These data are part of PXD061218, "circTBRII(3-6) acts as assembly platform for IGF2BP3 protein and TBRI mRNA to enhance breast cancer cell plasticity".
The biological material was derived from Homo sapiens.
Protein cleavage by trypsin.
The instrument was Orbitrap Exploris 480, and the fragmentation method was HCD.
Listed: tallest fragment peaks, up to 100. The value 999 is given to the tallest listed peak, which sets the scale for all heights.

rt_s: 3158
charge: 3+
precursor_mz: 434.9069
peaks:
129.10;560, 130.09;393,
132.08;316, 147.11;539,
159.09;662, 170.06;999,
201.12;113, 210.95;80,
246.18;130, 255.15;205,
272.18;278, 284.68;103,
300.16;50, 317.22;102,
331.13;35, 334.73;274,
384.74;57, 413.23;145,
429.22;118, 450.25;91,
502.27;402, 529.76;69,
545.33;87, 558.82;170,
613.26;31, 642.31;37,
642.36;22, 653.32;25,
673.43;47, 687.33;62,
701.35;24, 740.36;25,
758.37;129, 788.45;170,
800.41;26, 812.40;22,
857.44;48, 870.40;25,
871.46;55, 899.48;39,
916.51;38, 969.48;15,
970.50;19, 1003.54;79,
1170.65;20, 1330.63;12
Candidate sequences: {"WISQDKEVAVK": 0.99}
Bond coverage: 9 of 10; From protein: Mitogen-activated protein kinase kinase kinase 20 (MAP3K20, Q9NYL2); Position in protein: 35-45; Species: Homo sapiens; Precursor neutral mass: 1301.699 Da; Order not fixed by the main ion series: E7-V8
Assignments: 147.11 [y1 +K] | 246.18 [y2 +V] | 317.22 [y3 +A] | 545.33 [y5 +EV] | 673.43 [y6 +K] | 788.45 [y7 +D] | 916.51 [y8 +Q] | 1003.54 [y9 +S] | 502.27 [y9^2] | 558.82 [y10^2 +I] | 129.10 [y1-H2O] | 130.09 [y1-NH3] | 899.48 [y8-NH3] | 450.25 [y8-NH3^2] | 613.26 [b5-NH3] | 870.40 [b7-NH3] | 272.18 [a2] | 201.12 [internal IS] | 300.16 [internal EVA] | 331.13 [internal SQD] | 159.09 [Imm-W]